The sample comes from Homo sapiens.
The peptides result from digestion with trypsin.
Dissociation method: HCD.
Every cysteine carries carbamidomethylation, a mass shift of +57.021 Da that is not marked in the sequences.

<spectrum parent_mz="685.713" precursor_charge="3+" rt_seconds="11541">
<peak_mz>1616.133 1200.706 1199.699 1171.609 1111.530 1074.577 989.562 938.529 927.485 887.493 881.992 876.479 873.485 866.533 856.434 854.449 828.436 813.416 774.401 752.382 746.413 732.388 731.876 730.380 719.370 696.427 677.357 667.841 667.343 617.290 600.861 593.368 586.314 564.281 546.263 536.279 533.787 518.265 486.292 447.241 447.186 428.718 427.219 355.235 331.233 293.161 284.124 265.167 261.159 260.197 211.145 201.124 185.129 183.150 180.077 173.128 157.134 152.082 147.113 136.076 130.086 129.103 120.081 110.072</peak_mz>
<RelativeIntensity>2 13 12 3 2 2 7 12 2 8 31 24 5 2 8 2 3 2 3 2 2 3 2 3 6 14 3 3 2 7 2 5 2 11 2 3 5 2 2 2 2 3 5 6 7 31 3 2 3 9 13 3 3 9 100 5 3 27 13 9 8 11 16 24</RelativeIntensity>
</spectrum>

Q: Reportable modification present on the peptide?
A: Yes, the peptide has acetylation on the N-terminus.

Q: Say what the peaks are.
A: 147.113 = y1 | 260.197 = y2 | 331.233 = y3 | 593.368 = y5 | 876.479 = y8 | 989.562 = y9 | 1199.699 = y11 | 881.992 = y16^2+ | 938.529 = y17^2+ | 180.077 = b1 | 293.161 = b2 | 719.370 = b6 | 856.434 = b7 | 428.718 = b7^2+ | 533.787 = b9^2+ | 731.876 = b13^2+ | 813.416 = b14^2+ | 129.103 = y1-H2O | 130.086 = y1-NH3 | 873.485 = y16-NH3^2+ | 152.082 = a1 | 265.167 = a2 | 828.436 = a7 | 157.134 = int(AI-CO) | 183.150 = int(LP-CO) | 185.129 = int(AI) | 211.145 = int(LP) | 284.124 = int(PAD) | 427.219 = int(PTLD) | 447.186 = int(PADY) | 564.281 = int(PTLDH) | 617.290 = int(PADYVA) | 110.072 = imm(H) | 136.076 = imm(Y) | 1200.706 = y11 isotope

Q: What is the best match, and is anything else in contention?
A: (+42.01)-HLPTLDHPIIPADYVAIK
P(correct): 99%

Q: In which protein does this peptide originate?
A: Carbamoyl-phosphate synthase [ammonia], mitochondrial (CPS1, P31327), residues 1292 to 1309.

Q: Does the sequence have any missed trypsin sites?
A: The peptide contains none.

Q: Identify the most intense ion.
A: You are looking at b1 at m/z 180.077, which corresponds to the first residue (H), charge 1+.